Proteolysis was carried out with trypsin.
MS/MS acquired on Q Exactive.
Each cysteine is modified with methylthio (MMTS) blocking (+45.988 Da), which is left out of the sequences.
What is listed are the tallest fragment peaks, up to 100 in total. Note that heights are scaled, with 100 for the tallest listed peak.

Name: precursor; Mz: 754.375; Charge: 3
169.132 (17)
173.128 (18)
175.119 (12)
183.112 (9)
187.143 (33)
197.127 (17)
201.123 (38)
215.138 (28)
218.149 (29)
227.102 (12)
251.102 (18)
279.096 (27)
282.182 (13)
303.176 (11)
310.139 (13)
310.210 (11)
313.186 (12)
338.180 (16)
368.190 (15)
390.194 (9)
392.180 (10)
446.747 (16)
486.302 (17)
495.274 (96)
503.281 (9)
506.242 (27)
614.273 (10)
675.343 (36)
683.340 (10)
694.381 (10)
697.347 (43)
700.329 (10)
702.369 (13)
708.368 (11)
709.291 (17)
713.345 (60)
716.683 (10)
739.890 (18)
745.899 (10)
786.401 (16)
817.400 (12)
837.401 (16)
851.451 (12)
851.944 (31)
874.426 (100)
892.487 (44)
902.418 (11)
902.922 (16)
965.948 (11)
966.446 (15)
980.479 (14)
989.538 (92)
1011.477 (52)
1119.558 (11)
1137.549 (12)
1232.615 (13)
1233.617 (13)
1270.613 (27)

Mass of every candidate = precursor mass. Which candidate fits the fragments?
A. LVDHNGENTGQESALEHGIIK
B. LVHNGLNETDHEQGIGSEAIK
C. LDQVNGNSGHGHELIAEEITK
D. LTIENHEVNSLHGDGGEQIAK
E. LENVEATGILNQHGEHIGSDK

D.

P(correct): 99%
Ion assignments:
ion	m/z
y9	874.426
y10	1011.477
y2-NH3	201.123
a2	187.143
y2	218.149
b2	215.138
y10 2+	506.242
b2-H2O	197.127
y17 2+	902.922
int(SLH)	338.180
b7	837.401
b18 2+ isotope	966.446
b11-NH3	1233.617
y7	702.369
b11-H2O	1232.615
b10	1137.549
y8	817.400
int(QIA)	313.186
b18 2+	965.948
b10-H2O	1119.558
b6	708.368
b3-H2O	310.210